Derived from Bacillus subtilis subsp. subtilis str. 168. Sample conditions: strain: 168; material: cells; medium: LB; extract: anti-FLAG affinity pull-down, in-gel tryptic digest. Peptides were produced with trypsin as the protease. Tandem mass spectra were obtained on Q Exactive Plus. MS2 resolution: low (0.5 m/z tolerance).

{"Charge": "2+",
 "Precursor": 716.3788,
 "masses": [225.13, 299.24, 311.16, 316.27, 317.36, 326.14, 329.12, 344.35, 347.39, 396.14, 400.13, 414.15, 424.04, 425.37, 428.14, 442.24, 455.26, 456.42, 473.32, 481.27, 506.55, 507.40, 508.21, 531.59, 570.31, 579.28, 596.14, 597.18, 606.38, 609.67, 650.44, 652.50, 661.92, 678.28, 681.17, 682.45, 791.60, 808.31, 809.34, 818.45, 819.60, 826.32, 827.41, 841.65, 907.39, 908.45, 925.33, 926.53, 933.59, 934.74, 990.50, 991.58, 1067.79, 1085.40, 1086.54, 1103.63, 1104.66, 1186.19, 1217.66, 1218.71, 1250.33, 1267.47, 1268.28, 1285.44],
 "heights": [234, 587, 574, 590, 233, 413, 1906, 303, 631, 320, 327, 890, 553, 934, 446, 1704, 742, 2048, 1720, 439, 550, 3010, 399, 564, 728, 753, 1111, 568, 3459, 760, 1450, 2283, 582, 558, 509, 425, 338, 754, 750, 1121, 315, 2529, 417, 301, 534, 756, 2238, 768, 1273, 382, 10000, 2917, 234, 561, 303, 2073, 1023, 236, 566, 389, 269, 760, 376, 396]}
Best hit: (ac)-TANIGDVIVC(cam)TVK, 70%; anything else, 30%
Fragment assignments:
- b3-H2O+, 311.16
- b3+, 329.12
- a4+, 414.15
- b4+, 442.24
- b5-H2O+, 481.27
- y4+, 507.40
- y4+ 13C, 508.21
- b6-H2O+, 596.14
- y5+, 606.38
- y7+, 818.45
- y7+ 13C, 819.60
- b8+, 826.32
- b8+ 13C, 827.41
- b9-H2O+, 907.39
- b9-NH3+, 908.45
- y8+, 933.59
- y8+ 13C, 934.74
- y9+, 990.50
- y9+ 13C, 991.58
- y10+, 1103.63
- y10+ 13C, 1104.66
- y11+, 1217.66
- y11+ 13C, 1218.71